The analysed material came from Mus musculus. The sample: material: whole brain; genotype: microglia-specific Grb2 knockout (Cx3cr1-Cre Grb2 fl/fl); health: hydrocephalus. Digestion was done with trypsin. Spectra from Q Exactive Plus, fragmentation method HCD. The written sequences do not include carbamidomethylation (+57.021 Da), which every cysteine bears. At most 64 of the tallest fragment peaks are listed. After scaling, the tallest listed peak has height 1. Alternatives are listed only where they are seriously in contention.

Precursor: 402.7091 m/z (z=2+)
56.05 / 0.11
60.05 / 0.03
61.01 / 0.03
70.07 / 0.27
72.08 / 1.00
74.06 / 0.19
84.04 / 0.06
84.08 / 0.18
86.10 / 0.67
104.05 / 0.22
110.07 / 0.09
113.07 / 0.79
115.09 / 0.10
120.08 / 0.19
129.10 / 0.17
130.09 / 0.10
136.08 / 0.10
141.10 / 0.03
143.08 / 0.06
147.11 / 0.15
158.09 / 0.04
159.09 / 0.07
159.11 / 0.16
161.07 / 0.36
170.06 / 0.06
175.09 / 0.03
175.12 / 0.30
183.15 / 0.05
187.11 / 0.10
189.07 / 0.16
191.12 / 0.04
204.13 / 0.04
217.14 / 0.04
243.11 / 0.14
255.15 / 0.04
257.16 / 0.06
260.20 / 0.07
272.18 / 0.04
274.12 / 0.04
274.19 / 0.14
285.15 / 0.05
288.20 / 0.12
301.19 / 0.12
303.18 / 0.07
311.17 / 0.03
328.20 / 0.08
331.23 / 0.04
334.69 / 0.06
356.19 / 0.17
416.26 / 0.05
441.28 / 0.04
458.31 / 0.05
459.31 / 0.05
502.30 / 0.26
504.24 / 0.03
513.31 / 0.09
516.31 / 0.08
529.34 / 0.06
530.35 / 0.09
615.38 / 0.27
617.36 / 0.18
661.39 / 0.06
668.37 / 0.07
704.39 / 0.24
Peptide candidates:
1. MCLVPGK: 70%
2. none of these: 30%
Interpreted peaks:
56.05 / 0.11 (?)
60.05 / 0.03 (?)
61.01 / 0.03 (?)
70.07 / 0.27 (Imm-P)
72.08 / 1.00 (Imm-V)
74.06 / 0.19 (?)
84.04 / 0.06 (?)
84.08 / 0.18 (Imm-K-NH3)
86.10 / 0.67 (Imm-L/I)
104.05 / 0.22 (Imm-M)
110.07 / 0.09 (?)
113.07 / 0.79 (?)
115.09 / 0.10 (?)
120.08 / 0.19 (?)
129.10 / 0.17 (y_1-H2O)
130.09 / 0.10 (y_1-NH3)
136.08 / 0.10 (?)
141.10 / 0.03 (?)
143.08 / 0.06 (?)
147.11 / 0.15 (y_1)
158.09 / 0.04 (?)
159.09 / 0.07 (?)
159.11 / 0.16 (?)
161.07 / 0.36 (?)
170.06 / 0.06 (?)
175.09 / 0.03 (?)
175.12 / 0.30 (?)
183.15 / 0.05 (?)
187.11 / 0.10 (y_2-NH3)
189.07 / 0.16 (?)
191.12 / 0.04 (?)
204.13 / 0.04 (y_2)
217.14 / 0.04 (?)
243.11 / 0.14 (?)
255.15 / 0.04 (?)
257.16 / 0.06 (?)
260.20 / 0.07 (?)
272.18 / 0.04 (?)
274.12 / 0.04 (?)
274.19 / 0.14 (?)
285.15 / 0.05 (?)
288.20 / 0.12 (?)
301.19 / 0.12 (y_3)
303.18 / 0.07 (?)
311.17 / 0.03 (?)
328.20 / 0.08 (?)
331.23 / 0.04 (?)
334.69 / 0.06 (?)
356.19 / 0.17 (?)
416.26 / 0.05 (?)
441.28 / 0.04 (?)
458.31 / 0.05 (?)
459.31 / 0.05 (?)
502.30 / 0.26 (?)
504.24 / 0.03 (b_4)
513.31 / 0.09 (?)
516.31 / 0.08 (?)
529.34 / 0.06 (?)
530.35 / 0.09 (?)
615.38 / 0.27 (?)
617.36 / 0.18 (?)
661.39 / 0.06 (?)
668.37 / 0.07 (?)
704.39 / 0.24 (?)